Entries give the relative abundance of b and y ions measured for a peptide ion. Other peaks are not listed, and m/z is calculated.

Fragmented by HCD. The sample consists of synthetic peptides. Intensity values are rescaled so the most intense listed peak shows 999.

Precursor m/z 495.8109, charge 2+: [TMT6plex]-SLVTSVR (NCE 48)
1. 175.119: 999 [y1]
2. 274.187: 90 [y2]
3. 317.202: 519 [b1]
4. 361.219: 90 [y3]
5. 430.286: 899 [b2]
6. 462.267: 90 [y4]
7. 529.355: 470 [b3]
8. 561.336: 70 [y5]
9. 630.402: 240 [b4]
10. 674.420: 50 [y6]
11. 717.434: 80 [b5]

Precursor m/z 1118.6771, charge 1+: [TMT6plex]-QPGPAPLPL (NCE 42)
1. 229.155: 809 [y2]
2. 342.239: 40 [y3]
3. 358.229: 999 [b1]
4. 439.292: 20 [y4]
5. 455.282: 80 [b2]
6. 512.303: 220 [b3]
7. 609.356: 50 [b4]
8. 680.393: 80 [b5]
9. 761.456: 10 [y8]

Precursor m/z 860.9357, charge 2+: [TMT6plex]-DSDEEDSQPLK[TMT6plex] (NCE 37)
1. 345.197: 270 [b1]
2. 376.276: 569 [y1]
3. 432.229: 80 [b2]
4. 489.360: 60 [y2]
5. 547.256: 539 [b3]
6. 586.413: 999 [y3]
7. 676.299: 200 [b4]
8. 714.471: 50 [y4]
9. 801.503: 320 [y5]
10. 805.341: 180 [b5]
11. 916.530: 90 [y6]
12. 920.368: 649 [b6]
13. 1007.400: 200 [b7]
14. 1045.573: 60 [y7]
15. 1135.459: 390 [b8]
16. 1174.615: 90 [y8]
17. 1232.512: 40 [b9]
18. 1289.642: 30 [y9]
19. 1345.596: 70 [b10]
20. 1376.674: 60 [y10]

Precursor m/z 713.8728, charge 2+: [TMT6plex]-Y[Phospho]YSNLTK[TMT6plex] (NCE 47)
1. 376.276: 689 [y1]
2. 473.200: 999 [b1]
3. 477.323: 390 [y2]
4. 590.407: 150 [y3]
5. 636.263: 250 [b2]
6. 704.450: 140 [y4]
7. 791.482: 140 [y5]
8. 837.338: 519 [b4]
9. 950.422: 90 [b5]
10. 954.546: 100 [y6]